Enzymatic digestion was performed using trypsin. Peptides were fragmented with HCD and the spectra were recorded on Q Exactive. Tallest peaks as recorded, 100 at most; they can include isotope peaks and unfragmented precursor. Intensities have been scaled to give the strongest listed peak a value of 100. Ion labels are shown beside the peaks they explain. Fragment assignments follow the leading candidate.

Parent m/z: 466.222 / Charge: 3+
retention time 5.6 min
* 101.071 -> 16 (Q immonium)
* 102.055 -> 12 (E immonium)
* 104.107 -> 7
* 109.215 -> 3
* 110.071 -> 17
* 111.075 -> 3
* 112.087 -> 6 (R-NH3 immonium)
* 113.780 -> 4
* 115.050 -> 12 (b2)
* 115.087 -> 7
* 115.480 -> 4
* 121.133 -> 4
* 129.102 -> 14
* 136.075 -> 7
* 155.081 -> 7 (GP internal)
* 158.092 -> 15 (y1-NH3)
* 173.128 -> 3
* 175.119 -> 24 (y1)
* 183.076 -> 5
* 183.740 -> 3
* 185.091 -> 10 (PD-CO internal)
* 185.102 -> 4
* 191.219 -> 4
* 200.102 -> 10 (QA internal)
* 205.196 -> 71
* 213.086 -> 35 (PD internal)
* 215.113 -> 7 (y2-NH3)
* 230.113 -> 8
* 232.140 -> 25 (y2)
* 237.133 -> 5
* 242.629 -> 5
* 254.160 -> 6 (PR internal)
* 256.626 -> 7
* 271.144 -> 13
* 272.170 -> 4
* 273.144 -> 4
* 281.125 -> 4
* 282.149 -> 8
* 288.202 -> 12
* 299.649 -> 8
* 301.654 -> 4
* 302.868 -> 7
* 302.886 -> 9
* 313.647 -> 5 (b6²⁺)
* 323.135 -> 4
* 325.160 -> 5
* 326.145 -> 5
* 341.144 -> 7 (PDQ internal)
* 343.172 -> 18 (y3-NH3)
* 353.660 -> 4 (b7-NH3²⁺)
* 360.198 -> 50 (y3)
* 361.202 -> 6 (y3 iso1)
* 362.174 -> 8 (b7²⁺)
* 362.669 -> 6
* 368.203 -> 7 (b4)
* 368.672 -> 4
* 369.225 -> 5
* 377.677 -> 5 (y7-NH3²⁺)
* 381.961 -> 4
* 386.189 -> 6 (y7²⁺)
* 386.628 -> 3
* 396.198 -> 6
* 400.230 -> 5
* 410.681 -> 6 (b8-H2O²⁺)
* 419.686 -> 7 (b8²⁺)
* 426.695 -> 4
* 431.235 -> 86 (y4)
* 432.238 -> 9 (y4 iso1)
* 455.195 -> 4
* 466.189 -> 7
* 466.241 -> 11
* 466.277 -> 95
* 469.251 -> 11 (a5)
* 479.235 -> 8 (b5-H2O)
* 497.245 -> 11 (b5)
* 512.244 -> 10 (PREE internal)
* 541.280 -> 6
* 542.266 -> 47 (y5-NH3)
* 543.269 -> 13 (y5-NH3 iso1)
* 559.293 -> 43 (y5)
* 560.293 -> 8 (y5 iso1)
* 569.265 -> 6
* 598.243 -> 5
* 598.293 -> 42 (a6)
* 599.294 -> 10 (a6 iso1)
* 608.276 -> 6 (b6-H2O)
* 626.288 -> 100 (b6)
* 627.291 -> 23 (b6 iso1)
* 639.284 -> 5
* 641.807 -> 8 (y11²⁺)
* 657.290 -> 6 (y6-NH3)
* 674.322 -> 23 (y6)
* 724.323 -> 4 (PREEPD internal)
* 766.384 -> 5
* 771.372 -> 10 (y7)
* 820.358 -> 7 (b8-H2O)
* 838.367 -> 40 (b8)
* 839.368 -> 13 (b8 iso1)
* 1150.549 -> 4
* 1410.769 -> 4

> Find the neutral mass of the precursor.
Neutral mass: 1395.644 Da; formula: (m/z − 1.00728) × 3.

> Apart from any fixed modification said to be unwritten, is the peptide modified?
No, nothing to report.

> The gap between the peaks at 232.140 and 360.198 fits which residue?
The match is glutamine (Q): gap 128.058, residue mass 128.059.

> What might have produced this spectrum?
{"GGPREEPDQAQGR": "99%"}